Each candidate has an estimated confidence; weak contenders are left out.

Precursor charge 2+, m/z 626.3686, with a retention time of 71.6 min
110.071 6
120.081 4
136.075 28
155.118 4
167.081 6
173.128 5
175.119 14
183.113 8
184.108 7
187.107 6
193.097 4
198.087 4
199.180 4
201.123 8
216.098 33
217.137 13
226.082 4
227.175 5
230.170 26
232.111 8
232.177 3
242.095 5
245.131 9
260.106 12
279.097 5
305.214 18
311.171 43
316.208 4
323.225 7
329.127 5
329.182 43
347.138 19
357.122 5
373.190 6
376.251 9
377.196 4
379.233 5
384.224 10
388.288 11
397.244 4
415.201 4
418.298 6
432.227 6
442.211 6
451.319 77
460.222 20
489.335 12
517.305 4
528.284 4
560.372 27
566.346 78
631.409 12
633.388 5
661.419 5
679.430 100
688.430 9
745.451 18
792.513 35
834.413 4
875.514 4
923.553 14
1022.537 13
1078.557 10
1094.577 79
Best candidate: LSQMILDK[TMTpro]
Estimated confidence: high
Modifications: a TMTpro tag on K8
Formula: C49[13C]7H99N11[15N]2O16S
Monoisotopic mass: 1250.7229 Da
Error: -0.2 ppm
Intensity explained: 60%
Bonds covered: 6 of 7
Source protein: 26S proteasome non-ATPase regulatory subunit 11 (Psmd11, Q8BG32)
Location: 365-372
Taxon: Mus musculus
Precursor neutral mass: 1250.723 Da
Stretches of unproven order: L1-S2
Identified fragments: 173.128 is a2, 183.113 is b2-H2O, 198.087 is internal SQ-H2O, 199.180 is internal IL-CO, 201.123 is b2, 216.098 is internal SQ, 217.137 is internal MI-CO, 227.175 is internal IL, 232.111 is internal QM-CO, 245.131 is internal MI, 260.106 is internal QM, 305.214 is tag ion, 311.171 is b3-H2O, 329.127 is internal SQM-H2O, 329.182 is b3, 347.138 is internal SQM, 373.190 is internal QMI, 432.227 is a4, 442.211 is b4-H2O, 451.319 is y1, 460.222 is b4, 517.305 is y6-H2O^2+, 566.346 is y2, 661.419 is y3-H2O, 679.430 is y3, 792.513 is y4, 923.553 is y5

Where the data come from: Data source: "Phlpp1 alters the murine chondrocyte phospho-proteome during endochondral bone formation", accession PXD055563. The sample under study is from Mus musculus. Sample conditions: material: chondrocytes; extract: total protein (unenriched); fraction: 04. The digestion used trypsin. Mass spectrometer: Orbitrap Fusion Lumos.